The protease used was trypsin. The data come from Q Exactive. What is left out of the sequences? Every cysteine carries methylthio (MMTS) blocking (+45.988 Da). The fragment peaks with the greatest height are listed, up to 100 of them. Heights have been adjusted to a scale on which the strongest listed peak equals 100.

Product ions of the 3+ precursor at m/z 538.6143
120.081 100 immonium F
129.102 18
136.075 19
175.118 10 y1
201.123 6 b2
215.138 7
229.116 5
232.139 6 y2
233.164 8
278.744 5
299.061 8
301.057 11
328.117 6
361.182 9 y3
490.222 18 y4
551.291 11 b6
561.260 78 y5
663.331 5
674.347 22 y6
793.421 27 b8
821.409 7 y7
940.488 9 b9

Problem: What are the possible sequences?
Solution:
1) VTHGGVLEFIAEEGR | 99%

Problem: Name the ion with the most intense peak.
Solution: m/z 120.081, ion immonium F, the immonium ion of phenylalanine.

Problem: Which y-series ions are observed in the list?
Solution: y1, y2, y3, y4, y5, y6 and y7.

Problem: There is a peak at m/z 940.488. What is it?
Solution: mz=940.488; ion=b9; description=the first 9 residues (VTHGGVLEF), charge 1+